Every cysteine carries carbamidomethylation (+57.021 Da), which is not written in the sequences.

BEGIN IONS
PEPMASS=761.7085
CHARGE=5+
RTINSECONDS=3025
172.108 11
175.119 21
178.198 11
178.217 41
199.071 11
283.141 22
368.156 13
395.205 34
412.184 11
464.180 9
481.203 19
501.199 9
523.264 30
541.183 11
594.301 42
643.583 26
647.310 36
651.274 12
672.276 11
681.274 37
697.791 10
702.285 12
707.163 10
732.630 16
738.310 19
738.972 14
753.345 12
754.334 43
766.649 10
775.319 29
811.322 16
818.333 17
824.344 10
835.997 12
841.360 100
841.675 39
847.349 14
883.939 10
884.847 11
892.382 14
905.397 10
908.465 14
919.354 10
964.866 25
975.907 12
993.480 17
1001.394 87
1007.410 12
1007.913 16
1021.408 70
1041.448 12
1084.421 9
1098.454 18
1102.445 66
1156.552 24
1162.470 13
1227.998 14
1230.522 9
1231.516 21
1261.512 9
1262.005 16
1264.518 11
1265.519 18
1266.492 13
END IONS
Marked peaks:
y1+ 175.119
y3+ 395.205
y4+ 523.264
y5+ 594.301
y6+ 754.334
y7+ 841.360
y8+ 1001.394
y8++ 501.199
y9+ 1102.445
y10+ 1265.519
b4+ 541.183
b13++ 811.322
b14++ 884.847
b15++ 964.866
b15+++ 643.583
b16++ 1021.408
b16+++ 681.274
b18++ 1098.454
b18+++ 732.630
b19++ 1162.470
b19+++ 775.319
b20+++ 818.333
b21+++ 847.349
y7-NH3+ 824.344
y7-H2O++ 412.184
y9-H2O+ 1084.421
b8-NH3+ 1007.410
b21-H2O++ 1261.512
b21-NH3++ 1262.005
internal PGQ 283.141
Top hit: NECHPERTDGCQHFCLPGQESYTCSCAQGYR - 0.99
Share of listed intensity explained: 62% | Bond coverage: 17 of 30 | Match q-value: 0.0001 | Neutral mass: 3803.506 Da

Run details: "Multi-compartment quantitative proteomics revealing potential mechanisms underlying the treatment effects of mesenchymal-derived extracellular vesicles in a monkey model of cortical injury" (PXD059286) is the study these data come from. The analysed material came from Macaca mulatta. Sample details: material: depleted plasma; health: cortical injury of primary motor cortex; time: 14 days after injury (before second infusion). Enzymatic digestion was performed using trypsin. Spectra were acquired by HCD fragmentation; the instrument was Orbitrap Fusion Lumos.